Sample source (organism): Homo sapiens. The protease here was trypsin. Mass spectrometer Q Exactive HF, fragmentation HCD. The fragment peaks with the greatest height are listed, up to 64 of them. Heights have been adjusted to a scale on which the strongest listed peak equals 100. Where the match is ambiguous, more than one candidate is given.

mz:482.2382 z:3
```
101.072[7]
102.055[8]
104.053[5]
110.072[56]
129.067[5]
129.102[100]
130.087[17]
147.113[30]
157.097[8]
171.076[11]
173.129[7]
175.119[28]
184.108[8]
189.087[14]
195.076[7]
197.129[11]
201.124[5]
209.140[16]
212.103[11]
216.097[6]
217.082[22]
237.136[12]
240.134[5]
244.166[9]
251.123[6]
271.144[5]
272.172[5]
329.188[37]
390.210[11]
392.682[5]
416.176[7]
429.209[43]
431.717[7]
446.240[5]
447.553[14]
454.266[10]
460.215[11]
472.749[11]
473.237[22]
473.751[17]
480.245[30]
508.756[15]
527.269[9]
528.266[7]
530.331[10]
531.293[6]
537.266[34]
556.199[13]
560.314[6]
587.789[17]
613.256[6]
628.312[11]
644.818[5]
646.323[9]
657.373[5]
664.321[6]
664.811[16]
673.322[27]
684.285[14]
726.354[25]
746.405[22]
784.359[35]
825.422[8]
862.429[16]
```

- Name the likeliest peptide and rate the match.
  VGNTGGPPHTHGASR
Chance of being right: 99%
Not ruled out: none

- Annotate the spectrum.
  129.102 [a2], 110.072 [Imm-H], 429.209 [b5], 537.266 [y11 2+], 480.245 [y9 2+], 175.119 [y1], 673.322 [y14 2+], 587.789 [y12 2+], 664.811 [y14-NH3 2+], 862.429 [y8], 508.756 [y10 2+], 628.312 [y6], 212.103 [internal GGP], 390.210 [y4], 527.269 [y5], 157.097 [b2], 431.717 [y8 2+], 528.266 [y11-H2O 2+], 101.072 [internal GA-CO], 664.321 [y14-H2O 2+], 216.097 [internal NT], 129.067 [internal GA], 644.818 [y13 2+]

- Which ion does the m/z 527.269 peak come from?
  m/z 527.269 is y5: the last 5 residues (HGASR), charge 1+.

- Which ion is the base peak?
  Ion: a2. m/z: 129.102. Corresponds to the first 2 residues (VG), charge 1+, minus CO.